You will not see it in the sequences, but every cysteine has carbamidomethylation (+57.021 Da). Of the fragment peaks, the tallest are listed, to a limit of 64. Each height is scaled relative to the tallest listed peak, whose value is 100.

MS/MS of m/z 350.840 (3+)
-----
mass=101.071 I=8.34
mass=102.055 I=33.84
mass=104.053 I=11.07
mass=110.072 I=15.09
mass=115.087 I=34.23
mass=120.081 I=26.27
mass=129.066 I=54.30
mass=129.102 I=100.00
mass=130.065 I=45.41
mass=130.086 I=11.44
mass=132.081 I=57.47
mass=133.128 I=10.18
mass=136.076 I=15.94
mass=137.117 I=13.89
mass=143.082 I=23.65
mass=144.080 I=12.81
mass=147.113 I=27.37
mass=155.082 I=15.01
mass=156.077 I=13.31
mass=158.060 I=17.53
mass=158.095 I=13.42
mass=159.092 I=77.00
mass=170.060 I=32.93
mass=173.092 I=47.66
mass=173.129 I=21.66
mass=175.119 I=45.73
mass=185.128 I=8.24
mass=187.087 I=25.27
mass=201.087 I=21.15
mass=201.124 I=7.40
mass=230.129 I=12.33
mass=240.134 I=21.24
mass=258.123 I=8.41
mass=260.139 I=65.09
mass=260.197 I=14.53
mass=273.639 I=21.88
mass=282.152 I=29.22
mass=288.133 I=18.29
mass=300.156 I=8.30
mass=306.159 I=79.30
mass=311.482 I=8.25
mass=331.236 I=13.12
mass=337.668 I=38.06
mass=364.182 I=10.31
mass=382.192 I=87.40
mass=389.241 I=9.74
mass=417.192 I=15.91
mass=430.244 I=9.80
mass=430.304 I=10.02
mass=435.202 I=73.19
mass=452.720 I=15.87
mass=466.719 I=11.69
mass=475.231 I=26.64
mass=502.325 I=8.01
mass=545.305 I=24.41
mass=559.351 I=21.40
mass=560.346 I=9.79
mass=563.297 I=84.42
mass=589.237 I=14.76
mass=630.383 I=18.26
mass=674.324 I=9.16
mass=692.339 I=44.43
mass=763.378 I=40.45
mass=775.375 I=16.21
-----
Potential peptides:
#1 TWAEKEMR (99%)
Calculated monoisotopic mass: 1049.4964 Da | Bond coverage: 7 of 7 | Source protein: Serine/threonine-protein kinase RIO1 (RIOK1, Q9BRS2) | Organism: Homo sapiens | Order not fixed by the main ion series: none
Matched peaks: [(175.119, "y1"), (306.159, "y2"), (435.202, "y3"), (563.297, "y4"), (282.152, "y4(2+)"), (692.339, "y5"), (763.378, "y6"), (382.192, "y6(2+)"), (475.231, "y7(2+)"), (288.133, "b2"), (158.095, "y1-NH3"), (417.192, "y3-H2O"), (273.639, "y4-NH3(2+)"), (674.324, "y5-H2O"), (337.668, "y5-H2O(2+)"), (466.719, "y7-NH3(2+)"), (260.139, "a2"), (173.092, "internal AE-CO"), (201.087, "internal AE"), (230.129, "internal WA-CO"), (258.123, "internal WA"), (102.055, "imm E"), (104.053, "imm M"), (159.092, "imm W")]

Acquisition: The biological material was derived from Homo sapiens. Conditions of this sample: extract: whole proteome; method: triplex SILAC (light/medium/heavy), basic reversed-phase fractionation, Q Exactive; silac mix: light DMSO, medium lenalidomide 1 uM, heavy lenalidomide 10 uM; fraction: 10. Peptides were generated by digestion with trypsin. Fragmentation = HCD.